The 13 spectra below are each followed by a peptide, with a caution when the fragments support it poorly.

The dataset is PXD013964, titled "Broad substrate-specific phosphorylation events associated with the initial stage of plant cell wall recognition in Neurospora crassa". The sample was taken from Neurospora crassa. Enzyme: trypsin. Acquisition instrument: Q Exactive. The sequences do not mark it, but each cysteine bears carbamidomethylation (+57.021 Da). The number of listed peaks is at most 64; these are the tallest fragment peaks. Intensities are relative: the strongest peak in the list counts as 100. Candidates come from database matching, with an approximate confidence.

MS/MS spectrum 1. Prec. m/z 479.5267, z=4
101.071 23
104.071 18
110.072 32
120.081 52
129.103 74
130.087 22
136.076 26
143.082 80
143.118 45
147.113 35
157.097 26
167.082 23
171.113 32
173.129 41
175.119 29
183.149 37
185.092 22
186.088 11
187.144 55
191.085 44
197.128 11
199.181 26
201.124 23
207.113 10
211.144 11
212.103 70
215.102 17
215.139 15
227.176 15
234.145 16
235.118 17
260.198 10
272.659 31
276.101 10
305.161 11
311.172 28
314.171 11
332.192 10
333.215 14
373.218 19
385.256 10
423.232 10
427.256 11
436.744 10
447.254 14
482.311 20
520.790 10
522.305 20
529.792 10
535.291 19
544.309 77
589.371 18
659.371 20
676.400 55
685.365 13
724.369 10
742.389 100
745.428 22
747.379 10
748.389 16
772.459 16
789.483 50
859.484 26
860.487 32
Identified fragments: [(147.113, "y1"), (234.145, "y2"), (333.215, "y3"), (447.254, "y4"), (544.309, "y5"), (272.659, "y5++"), (522.305, "y10++"), (129.103, "b2++"), (436.744, "b7++"), (529.792, "b9++"), (130.087, "y1-NH3"), (520.790, "b9-H2O++"), (311.172, "internal VPN"), (110.072, "immonium H"), (120.081, "immonium F")]
Candidate sequences:
  KKPHSFFVSLTVPNVSK (99%)
Calculated mass: 1914.0727 Da
Precursor error: +2.6 ppm
Explained intensity: 26%
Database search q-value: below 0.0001

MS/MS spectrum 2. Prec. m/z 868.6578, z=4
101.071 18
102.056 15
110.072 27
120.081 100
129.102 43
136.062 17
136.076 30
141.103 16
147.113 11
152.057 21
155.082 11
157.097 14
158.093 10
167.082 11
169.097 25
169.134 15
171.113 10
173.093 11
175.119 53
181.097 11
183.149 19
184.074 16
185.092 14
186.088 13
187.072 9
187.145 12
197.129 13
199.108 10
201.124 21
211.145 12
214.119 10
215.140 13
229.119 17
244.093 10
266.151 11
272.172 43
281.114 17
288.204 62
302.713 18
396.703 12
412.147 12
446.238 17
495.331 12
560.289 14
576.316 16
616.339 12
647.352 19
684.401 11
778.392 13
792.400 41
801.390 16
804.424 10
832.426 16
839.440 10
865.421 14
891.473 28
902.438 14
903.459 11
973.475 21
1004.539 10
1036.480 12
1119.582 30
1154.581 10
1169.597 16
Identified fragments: [(175.119, "y1"), (288.204, "y2"), (801.390, "y7"), (902.438, "y8"), (973.475, "y9"), (1169.597, "y11"), (792.400, "b8"), (396.703, "b8++"), (891.473, "b9"), (446.238, "b9++"), (1004.539, "b10"), (1119.582, "b11"), (560.289, "b11++"), (158.093, "y1-NH3"), (101.071, "immonium Q"), (102.056, "immonium E"), (110.072, "immonium H")]
Candidate sequences:
  RPASGPPEVIDLTQGSNNSAGSS[Phospho]PVATSSHSDIR (30%)
  RPASGPPEVIDLTQGSNNS[Phospho]AGSSPVATSSHSDIR (15%)
  RPASGPPEVIDLTQGS[Phospho]NNSAGSSPVATSSHSDIR (15%)
  RPASGPPEVIDLT[Phospho]QGSNNSAGSSPVATSSHSDIR (15%)
Positional isomers that this scan does not fully resolve.

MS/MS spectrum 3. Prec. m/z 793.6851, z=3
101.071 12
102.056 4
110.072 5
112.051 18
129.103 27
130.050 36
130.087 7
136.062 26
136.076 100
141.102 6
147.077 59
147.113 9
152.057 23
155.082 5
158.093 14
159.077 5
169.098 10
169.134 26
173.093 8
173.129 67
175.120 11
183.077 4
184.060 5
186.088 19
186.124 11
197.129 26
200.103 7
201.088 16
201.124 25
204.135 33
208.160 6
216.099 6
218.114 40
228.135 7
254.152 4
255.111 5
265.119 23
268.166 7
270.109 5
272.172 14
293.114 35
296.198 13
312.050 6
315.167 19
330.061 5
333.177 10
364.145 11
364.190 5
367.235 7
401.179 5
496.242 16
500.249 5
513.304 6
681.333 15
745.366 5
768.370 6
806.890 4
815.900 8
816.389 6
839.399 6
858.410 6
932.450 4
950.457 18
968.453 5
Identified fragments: [(147.113, "y1"), (204.135, "y2"), (333.177, "y3"), (496.242, "y4"), (950.457, "y9"), (201.124, "b2"), (364.190, "b3"), (129.103, "y1-H2O"), (130.087, "y1-NH3"), (186.124, "y2-H2O"), (315.167, "y3-H2O"), (932.450, "y9-H2O"), (815.900, "y16-H3PO4++"), (173.129, "a2"), (102.056, "immonium E"), (136.076, "immonium Y")]
Candidate sequences:
  SLYEASPGGERTT[Phospho]PNGSVYEGK (60%)
  SLYEAS[Phospho]PGGERTTPNGSVYEGK (15%)
  SLYEASPGGERT[Phospho]TPNGSVYEGK (10%)
Positional isomers that this scan does not fully resolve.

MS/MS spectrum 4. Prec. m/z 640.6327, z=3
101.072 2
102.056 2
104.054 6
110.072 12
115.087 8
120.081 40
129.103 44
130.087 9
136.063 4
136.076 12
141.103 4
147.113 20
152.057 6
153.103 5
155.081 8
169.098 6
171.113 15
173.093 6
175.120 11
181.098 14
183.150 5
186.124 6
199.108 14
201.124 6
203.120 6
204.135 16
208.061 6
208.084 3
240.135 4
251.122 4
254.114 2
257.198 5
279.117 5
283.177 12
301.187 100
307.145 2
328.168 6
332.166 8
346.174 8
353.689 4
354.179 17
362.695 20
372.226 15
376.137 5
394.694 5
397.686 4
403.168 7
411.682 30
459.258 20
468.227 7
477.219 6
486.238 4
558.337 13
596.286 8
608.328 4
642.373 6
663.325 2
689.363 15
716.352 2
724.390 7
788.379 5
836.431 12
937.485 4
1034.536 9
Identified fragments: [(147.113, "y1"), (204.135, "y2"), (301.187, "y3"), (372.226, "y4"), (459.258, "y5"), (689.363, "y7"), (836.431, "y8"), (937.485, "y9"), (1034.536, "y10"), (257.198, "b2"), (129.103, "b2++"), (130.087, "y1-NH3"), (186.124, "y2-H2O"), (283.177, "y3-H2O"), (788.379, "b7-H3PO4"), (394.694, "b7-H3PO4++"), (141.103, "internal AP-CO"), (155.081, "internal PG"), (169.098, "internal AP"), (171.113, "internal PT-CO"), (181.098, "internal PT-H2O"), (199.108, "internal PT"), (251.122, "internal FM-CO"), (279.117, "internal FM"), (376.137, "internal PMM[Oxidation]"), (477.219, "internal PTFM"), (104.054, "immonium M"), (120.081, "immonium F")]
Candidate sequences:
  KKSS[Phospho]PMM[Oxidation]PTFMVSAPGK (55%)
  KKS[Phospho]SPMM[Oxidation]PTFMVSAPGK (20%)
  KKS[Phospho]SPM[Oxidation]MPTFMVSAPGK (20%)
Positional isomers that this scan does not fully resolve.

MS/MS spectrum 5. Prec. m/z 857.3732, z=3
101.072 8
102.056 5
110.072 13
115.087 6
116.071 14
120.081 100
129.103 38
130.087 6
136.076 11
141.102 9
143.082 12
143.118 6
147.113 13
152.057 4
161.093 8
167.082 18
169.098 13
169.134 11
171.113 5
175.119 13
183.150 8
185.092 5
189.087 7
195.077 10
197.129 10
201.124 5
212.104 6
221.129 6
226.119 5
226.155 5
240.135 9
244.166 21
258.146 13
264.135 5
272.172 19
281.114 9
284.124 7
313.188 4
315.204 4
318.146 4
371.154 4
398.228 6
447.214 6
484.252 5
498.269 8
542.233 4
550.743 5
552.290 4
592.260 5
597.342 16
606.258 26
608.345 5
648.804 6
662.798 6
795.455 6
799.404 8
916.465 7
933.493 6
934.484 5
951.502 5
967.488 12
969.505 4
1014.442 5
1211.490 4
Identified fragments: [(147.113, "y1"), (244.166, "y2"), (447.214, "y7++"), (258.146, "b3"), (542.233, "b10++"), (1211.490, "b11"), (606.258, "b11++"), (662.798, "b12++"), (129.103, "y1-H2O"), (130.087, "y1-NH3"), (226.155, "y2-H2O"), (795.455, "y7-H3PO4"), (398.228, "y7-H3PO4++"), (240.135, "b3-H2O"), (101.072, "immonium Q"), (110.072, "immonium H"), (120.081, "immonium F")]
Candidate sequences:
  SGIFSSHHDDQLVSS[Phospho]PS[Phospho]QRTPK (40%)
  SGIFSSHHDDQLVSS[Phospho]PSQRT[Phospho]PK (40%)
  SGIFSSHHDDQLVS[Phospho]SPSQRT[Phospho]PK (5%)
Positional isomers that this scan does not fully resolve.

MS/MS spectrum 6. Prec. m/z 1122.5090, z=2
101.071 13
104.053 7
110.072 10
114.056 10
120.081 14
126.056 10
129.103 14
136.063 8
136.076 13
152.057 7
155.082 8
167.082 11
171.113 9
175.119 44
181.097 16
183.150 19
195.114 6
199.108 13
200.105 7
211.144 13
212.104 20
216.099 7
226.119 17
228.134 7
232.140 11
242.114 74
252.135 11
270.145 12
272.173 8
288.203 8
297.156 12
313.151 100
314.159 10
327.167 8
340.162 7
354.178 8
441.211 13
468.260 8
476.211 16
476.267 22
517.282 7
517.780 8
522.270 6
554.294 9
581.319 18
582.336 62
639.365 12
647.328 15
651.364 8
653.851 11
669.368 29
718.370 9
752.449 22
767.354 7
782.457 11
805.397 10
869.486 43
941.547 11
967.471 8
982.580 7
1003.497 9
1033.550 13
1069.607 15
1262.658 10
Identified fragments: [(175.119, "y1"), (288.203, "y2"), (767.354, "y6"), (967.471, "y8"), (114.056, "b1"), (242.114, "b2"), (313.151, "b3"), (476.211, "b4"), (582.336, "y5-H3PO4"), (669.368, "y6-H3PO4"), (782.457, "y7-H3PO4"), (869.486, "y8-H3PO4"), (982.580, "y9-H3PO4"), (1069.607, "y10-H3PO4"), (1262.658, "y11-H2O"), (200.105, "internal QA"), (101.071, "immonium Q"), (136.076, "immonium Y")]
Candidate sequences:
  [Acetyl]-AQAYDDEELSISLSPS[Phospho]QIR (90%)
  [Acetyl]-AQAYDDEELSISLS[Phospho]PSQIR (10%)
Positional isomers that this scan does not fully resolve.
Calculated mass: 2242.9995 Da
Precursor error: +1.8 ppm
Explained intensity: 48%

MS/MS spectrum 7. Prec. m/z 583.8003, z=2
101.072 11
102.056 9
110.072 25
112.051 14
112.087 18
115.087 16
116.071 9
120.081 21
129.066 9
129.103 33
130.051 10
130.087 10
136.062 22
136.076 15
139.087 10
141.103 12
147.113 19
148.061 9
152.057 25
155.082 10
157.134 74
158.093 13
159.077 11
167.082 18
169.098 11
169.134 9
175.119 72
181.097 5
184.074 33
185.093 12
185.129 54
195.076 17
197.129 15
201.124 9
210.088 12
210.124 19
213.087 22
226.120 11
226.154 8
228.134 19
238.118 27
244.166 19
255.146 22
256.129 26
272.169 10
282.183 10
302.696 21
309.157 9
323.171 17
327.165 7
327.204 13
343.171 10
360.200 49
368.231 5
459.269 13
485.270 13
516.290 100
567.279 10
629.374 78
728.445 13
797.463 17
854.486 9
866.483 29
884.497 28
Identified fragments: [(175.119, "y1"), (360.200, "y3"), (459.269, "y4"), (516.290, "y5"), (629.374, "y6"), (728.445, "y7"), (185.129, "b2"), (158.093, "y1-NH3"), (343.171, "y3-NH3"), (797.463, "y8-H3PO4"), (884.497, "y9-H3PO4"), (157.134, "a2"), (244.166, "a3"), (159.077, "internal AS"), (327.204, "internal LGVG"), (101.072, "immonium Q"), (112.087, "immonium R-NH3")]
Candidate sequences:
  LASS[Phospho]VLGVGQR (95%)
  LAS[Phospho]SVLGVGQR (5%)
Positional isomers that this scan does not fully resolve.
Calculated mass: 1165.5856 Da
Precursor error: +0.4 ppm
Explained intensity: 45%

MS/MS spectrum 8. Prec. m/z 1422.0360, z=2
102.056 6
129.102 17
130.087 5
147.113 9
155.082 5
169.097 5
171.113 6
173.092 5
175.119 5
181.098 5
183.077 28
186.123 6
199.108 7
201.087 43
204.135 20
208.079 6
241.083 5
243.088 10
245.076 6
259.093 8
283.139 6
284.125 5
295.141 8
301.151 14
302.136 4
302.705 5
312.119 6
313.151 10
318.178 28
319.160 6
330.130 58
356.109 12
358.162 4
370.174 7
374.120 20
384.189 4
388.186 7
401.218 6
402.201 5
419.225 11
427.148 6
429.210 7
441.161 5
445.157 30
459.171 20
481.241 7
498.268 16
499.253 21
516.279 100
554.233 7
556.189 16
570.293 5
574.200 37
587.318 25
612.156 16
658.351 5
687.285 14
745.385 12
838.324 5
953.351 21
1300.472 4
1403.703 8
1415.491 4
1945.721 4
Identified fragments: [(147.113, "y1"), (204.135, "y2"), (318.178, "y3"), (419.225, "y4"), (516.279, "y5"), (587.318, "y6"), (658.351, "y7"), (745.385, "y8"), (612.156, "b5"), (838.324, "b7"), (953.351, "b8"), (129.102, "y1-H2O"), (130.087, "y1-NH3"), (186.123, "y2-H2O"), (301.151, "y3-NH3"), (401.218, "y4-H2O"), (402.201, "y4-NH3"), (498.268, "y5-H2O"), (499.253, "y5-NH3"), (570.293, "y6-NH3"), (1300.472, "b11-H3PO4"), (1415.491, "b12-H3PO4"), (169.097, "internal AP"), (171.113, "internal PT-CO"), (173.092, "internal AE-CO"), (181.098, "internal PT-H2O"), (183.077, "internal AE-H2O"), (199.108, "internal PT"), (201.087, "internal AE"), (241.083, "internal EE-H2O"), (245.076, "internal ED"), (259.093, "internal EE"), (295.141, "internal PTN-H2O"), (312.119, "internal AEE-H2O"), (313.151, "internal PTN"), (330.130, "internal AEE"), (356.109, "internal EED-H2O"), (358.162, "internal EDL"), (370.174, "internal PTNG"), (374.120, "internal EED"), (384.189, "internal APTN"), (445.157, "internal AEED"), (102.056, "immonium E")]
Candidate sequences:
  S[Phospho]AEEDLIDYS[Phospho]DDELNNDSAAPTNGK (70%)
  S[Phospho]AEEDLIDY[Phospho]SDDELNNDSAAPTNGK (20%)
Positional isomers that this scan does not fully resolve.

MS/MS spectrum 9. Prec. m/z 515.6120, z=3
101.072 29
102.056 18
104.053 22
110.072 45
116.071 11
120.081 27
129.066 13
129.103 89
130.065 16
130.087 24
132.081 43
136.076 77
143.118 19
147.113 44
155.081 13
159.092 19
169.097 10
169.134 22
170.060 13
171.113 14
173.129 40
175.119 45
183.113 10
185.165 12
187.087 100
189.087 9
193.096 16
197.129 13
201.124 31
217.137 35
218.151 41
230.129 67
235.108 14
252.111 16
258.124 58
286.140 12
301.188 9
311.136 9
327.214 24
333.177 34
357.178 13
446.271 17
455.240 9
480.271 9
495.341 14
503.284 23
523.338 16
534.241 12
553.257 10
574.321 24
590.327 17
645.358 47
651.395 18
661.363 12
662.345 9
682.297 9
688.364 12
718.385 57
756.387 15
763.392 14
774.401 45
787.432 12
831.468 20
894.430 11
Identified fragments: [(175.119, "y1"), (446.271, "y4"), (662.345, "y6"), (763.392, "y7"), (894.430, "y8"), (327.214, "b3"), (523.338, "b5"), (651.395, "b6"), (495.341, "a5"), (101.072, "immonium Q"), (104.053, "immonium M")]
Candidate sequences:
  RLGPVQMTTDTAVR (90%)
Calculated mass: 1543.8141 Da
Precursor error: +0.1 ppm
Explained intensity: 14%
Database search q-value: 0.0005

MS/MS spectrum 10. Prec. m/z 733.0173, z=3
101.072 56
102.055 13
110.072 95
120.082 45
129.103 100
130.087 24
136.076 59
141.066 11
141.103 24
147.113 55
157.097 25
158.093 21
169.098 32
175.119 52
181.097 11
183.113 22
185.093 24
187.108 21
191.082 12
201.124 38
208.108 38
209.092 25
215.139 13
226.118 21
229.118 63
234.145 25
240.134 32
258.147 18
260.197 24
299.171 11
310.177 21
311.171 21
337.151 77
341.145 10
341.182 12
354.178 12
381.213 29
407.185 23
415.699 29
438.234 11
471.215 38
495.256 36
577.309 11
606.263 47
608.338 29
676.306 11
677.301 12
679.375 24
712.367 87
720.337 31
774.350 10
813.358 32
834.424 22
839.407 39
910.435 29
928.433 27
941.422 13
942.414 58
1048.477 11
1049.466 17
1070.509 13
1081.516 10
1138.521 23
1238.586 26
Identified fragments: [(147.113, "y1"), (234.145, "y2"), (381.213, "y3"), (712.367, "y6"), (928.433, "y8"), (1070.509, "y10"), (226.118, "b2"), (354.178, "b3"), (129.103, "y1-H2O"), (130.087, "y1-NH3"), (910.435, "y8-H2O"), (208.108, "b2-H2O"), (209.092, "b2-NH3"), (337.151, "b3-NH3"), (676.306, "b6-H2O"), (813.358, "b7-H2O"), (407.185, "b7-H2O++"), (941.422, "b8-H2O"), (942.414, "b8-NH3"), (471.215, "b8-H2O++"), (101.072, "a1"), (141.103, "internal PA-CO"), (157.097, "internal PS-CO"), (169.098, "internal PA"), (185.093, "internal PS"), (240.134, "internal PAA"), (311.171, "internal PAAA"), (341.145, "internal PEN"), (606.263, "internal PENHQ"), (102.055, "immonium E"), (110.072, "immonium H"), (120.082, "immonium F")]
Candidate sequences:
  QPQPENHQPAAASEPSFFSK (90%)
Calculated mass: 2196.0236 Da
Precursor error: +2.9 ppm
Explained intensity: 61%
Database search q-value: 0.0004

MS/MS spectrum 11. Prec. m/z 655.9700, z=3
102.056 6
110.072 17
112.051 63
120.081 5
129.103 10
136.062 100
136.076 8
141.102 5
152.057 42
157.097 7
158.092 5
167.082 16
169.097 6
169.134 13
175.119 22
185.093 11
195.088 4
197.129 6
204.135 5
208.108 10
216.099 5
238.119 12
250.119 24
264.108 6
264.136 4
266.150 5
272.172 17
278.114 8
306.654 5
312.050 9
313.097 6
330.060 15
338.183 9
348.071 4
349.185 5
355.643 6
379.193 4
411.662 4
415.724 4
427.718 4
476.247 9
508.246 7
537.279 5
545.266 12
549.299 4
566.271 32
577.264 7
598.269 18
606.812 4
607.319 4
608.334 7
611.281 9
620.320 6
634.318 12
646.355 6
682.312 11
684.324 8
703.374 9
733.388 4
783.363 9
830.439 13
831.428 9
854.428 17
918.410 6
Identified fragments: [(204.135, "y2"), (634.318, "y6"), (733.388, "y7"), (830.439, "y8"), (415.724, "y8++"), (129.103, "y1-H2O"), (783.363, "b9-H3PO4")]
Candidate sequences:
  T[Phospho]PSVGNSSAPSAPVSQTNGK (45%)
  TPSVGNSS[Phospho]APSAPVSQTNGK (15%)
  TPS[Phospho]VGNSSAPSAPVSQTNGK (10%)
  TPSVGNSSAPS[Phospho]APVSQTNGK (10%)
Positional isomers that this scan does not fully resolve.

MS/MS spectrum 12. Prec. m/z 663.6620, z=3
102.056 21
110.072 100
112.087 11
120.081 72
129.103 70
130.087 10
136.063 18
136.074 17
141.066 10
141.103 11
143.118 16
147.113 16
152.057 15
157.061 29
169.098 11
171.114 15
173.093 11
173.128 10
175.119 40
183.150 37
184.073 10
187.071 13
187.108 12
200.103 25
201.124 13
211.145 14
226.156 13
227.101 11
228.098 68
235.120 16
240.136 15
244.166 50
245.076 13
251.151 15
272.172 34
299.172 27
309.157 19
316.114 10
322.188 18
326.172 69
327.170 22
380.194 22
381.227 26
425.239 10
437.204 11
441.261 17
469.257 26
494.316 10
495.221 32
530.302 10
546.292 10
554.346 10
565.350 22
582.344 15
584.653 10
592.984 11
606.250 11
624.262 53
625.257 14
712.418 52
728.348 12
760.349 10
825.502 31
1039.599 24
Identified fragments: [(147.113, "y1"), (244.166, "y2"), (381.227, "y3"), (494.316, "y4"), (565.350, "y5"), (712.418, "y6"), (825.502, "y7"), (1039.599, "y9"), (129.103, "y1-H2O"), (130.087, "y1-NH3"), (226.156, "y2-H2O"), (157.061, "b2-H3PO4"), (228.098, "b3-H3PO4"), (327.170, "b4-H3PO4"), (316.114, "internal ADE"), (322.188, "internal ALH"), (326.172, "internal PID"), (425.239, "internal PIDV"), (469.257, "internal FALH"), (102.056, "immonium E"), (110.072, "immonium H"), (120.081, "immonium F")]
Candidate sequences:
  SS[Phospho]AVADEPIDVLFALHPK (65%)
  S[Phospho]SAVADEPIDVLFALHPK (30%)
Positional isomers that this scan does not fully resolve.

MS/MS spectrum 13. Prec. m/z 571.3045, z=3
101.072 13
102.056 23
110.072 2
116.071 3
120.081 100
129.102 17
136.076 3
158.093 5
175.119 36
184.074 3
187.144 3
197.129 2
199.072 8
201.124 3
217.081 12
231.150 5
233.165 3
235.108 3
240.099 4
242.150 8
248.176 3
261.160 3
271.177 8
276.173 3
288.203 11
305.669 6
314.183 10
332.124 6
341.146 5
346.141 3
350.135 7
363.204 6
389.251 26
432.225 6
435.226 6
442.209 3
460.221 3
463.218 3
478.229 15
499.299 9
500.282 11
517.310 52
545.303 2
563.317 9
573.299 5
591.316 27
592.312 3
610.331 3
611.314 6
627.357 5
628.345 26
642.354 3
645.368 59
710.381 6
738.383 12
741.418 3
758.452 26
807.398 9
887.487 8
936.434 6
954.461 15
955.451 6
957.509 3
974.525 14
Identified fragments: [(175.119, "y1"), (288.203, "y2"), (389.251, "y3"), (517.310, "y4"), (645.368, "y5"), (758.452, "y6"), (887.487, "y7"), (974.525, "y8"), (276.173, "b2"), (363.204, "b3"), (478.229, "b4"), (591.316, "b5"), (738.383, "b6"), (954.461, "b8"), (158.093, "y1-NH3"), (271.177, "y2-NH3"), (499.299, "y4-H2O"), (500.282, "y4-NH3"), (627.357, "y5-H2O"), (628.345, "y5-NH3"), (314.183, "y5-H2O++"), (957.509, "y8-NH3"), (460.221, "b4-H2O"), (573.299, "b5-H2O"), (807.398, "b7-H2O"), (248.176, "a2"), (563.317, "a5"), (199.072, "internal SE-H2O"), (217.081, "internal SE"), (233.165, "internal IF-CO"), (235.108, "internal FS"), (242.150, "internal LQ"), (261.160, "internal IF"), (332.124, "internal FSD-H2O"), (350.135, "internal FSD"), (463.218, "internal FSDI"), (101.072, "immonium Q"), (102.056, "immonium E"), (120.081, "immonium F")]
Candidate sequences:
  KFSDIFSELQQTLR (99%)
Calculated mass: 1710.8941 Da
Precursor error: -1.4 ppm
Explained intensity: 84%
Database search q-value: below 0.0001